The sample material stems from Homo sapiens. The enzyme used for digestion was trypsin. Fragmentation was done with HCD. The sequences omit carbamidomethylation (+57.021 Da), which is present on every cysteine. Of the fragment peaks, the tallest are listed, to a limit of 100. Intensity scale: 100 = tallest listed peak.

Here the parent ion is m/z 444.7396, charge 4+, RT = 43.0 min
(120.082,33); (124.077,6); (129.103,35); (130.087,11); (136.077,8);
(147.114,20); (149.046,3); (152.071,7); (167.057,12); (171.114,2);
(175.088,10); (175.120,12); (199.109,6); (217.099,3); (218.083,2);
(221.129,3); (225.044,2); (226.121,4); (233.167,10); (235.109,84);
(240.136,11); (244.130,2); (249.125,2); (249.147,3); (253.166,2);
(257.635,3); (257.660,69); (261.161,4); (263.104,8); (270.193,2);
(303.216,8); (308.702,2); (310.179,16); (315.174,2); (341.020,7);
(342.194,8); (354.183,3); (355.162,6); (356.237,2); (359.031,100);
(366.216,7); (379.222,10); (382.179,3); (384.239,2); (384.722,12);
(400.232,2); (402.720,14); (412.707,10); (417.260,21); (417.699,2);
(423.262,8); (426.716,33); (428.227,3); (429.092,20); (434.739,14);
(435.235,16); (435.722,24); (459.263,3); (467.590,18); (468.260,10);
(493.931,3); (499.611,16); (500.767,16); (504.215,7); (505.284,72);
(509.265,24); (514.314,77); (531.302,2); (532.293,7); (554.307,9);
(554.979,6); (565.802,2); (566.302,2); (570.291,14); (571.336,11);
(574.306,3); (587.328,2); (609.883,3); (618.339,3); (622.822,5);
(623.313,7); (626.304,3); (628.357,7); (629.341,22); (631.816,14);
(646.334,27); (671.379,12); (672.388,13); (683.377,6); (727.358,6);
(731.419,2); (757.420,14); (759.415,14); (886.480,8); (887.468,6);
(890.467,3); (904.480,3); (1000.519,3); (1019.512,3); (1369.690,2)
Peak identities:
* 175.120 = y1 +R
* 303.216 = y2 +K
* 417.260 = y3 +N
* 514.314 = y4 +P
* 257.660 = y4^2
* 629.341 = y5 +D
* 315.174 = y5^2
* 379.222 = y6^2 +K
* 886.480 = y7 +E
* 509.265 = y8^2 +M
* 565.802 = y9^2 +L
* 622.822 = y10^2 +N
* 467.590 = y11^3 +R
* 757.420 = y12^2 +I
* 505.284 = y12^3
* 554.307 = y13^3 +F
* 263.104 = b2 +DF
* 532.293 = b4 +IR
* 646.334 = b5 +N
* 759.415 = b6 +L
* 890.467 = b7 +M
* 1019.512 = b8 +E
* 574.306 = b9^2 +K
* 631.816 = b10^2 +D
* 400.232 = y3-NH3
* 249.147 = y4-NH3^2
* 434.739 = y7-H2O^2
* 435.235 = y7-NH3^2
* 623.313 = b10-NH3^2
* 235.109 = a2
* 618.339 = a5
* 233.167 = FI-CO internal
* 244.130 = KD internal
* 261.161 = FI internal
* 270.193 = IR internal
* 384.239 = IRN internal
* 504.215 = MEKD internal
* 120.082 = immonium F
* 566.302 = y9^2+i
Suggested sequence: DFIRNLMEKDPNKR, confident, 99%
Modifications: none | Molecular formula: C76H126N24O23S | Calculated mass: 1774.9148 Da | Error: +8.1 ppm | Matched intensity: 53% | From protein: Calcium/calmodulin-dependent protein kinase type 1D (CAMK1D, Q8IU85) | Protein positions: 254-267 | Protein's organism: Homo sapiens | Residues whose order the peaks leave open: none